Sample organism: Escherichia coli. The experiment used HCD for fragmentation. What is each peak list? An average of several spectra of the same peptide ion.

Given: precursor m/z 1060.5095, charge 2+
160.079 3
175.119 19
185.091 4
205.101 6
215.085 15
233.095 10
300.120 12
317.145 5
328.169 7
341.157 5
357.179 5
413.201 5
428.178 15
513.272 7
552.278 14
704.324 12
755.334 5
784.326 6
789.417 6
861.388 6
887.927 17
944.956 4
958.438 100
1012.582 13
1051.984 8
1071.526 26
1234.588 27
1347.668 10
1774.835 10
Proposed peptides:
- MTIPSDQLYLPGHDYVDR (99%)
Calculated monoisotopic mass: 2119.0044 Da; From protein: Fructose-bisphosphate aldolase class 1 (fbaB, P0A991); Protein's organism: Escherichia coli
Fragment annotation: 175.119 = y1, 185.091 = int(PS), 205.101 = a2, 215.085 = b2-H2O, 233.095 = b2, 300.120 = int(PSD), 328.169 = b3-H2O, 357.179 = int(DQL), 413.201 = int(IPSD), 428.178 = int(PSDQ), 552.278 = y4, 704.324 = int(PSDQLY), 755.334 = b7-H2O, 861.388 = y7, 887.927 = y15 2+, 958.438 = y8, 1051.984 = parent-NH3 2+, 1071.526 = y9, 1234.588 = y10, 1347.668 = y11, 1774.835 = y15